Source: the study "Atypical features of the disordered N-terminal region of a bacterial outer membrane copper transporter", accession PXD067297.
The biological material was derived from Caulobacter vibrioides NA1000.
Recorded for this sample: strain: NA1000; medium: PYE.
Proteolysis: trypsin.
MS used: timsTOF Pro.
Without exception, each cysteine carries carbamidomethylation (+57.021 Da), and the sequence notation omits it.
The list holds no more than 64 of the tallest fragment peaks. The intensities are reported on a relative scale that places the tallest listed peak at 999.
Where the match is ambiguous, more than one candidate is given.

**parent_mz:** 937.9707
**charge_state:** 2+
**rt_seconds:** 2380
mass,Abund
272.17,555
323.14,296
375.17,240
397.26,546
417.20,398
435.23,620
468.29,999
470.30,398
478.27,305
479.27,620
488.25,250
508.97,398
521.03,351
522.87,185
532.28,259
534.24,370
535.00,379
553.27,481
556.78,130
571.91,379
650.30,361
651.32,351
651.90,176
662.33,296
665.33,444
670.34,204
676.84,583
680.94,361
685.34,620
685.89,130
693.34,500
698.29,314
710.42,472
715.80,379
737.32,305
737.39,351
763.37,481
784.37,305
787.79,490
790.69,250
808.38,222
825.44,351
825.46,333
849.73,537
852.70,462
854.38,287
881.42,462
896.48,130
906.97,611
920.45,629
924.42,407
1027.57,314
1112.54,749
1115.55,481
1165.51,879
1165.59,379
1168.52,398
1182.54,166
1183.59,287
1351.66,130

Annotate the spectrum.
y3	397.26
y4	468.29
y6	710.42
y7	825.44
y8	896.48
y10	1112.54
y10++	556.78
y11	1183.59
y12++	685.34
y16++	881.42
b4	435.23
b7	763.37
b11	1165.51
b15++	808.38
y11-H2O	1165.59
y12-H2O	1351.66
y12-NH3++	676.84
b5-H2O	488.25

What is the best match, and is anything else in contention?
IYGTAWASEADLEAHLK - high, 99%

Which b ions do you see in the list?
b4, b7, b11 and b15.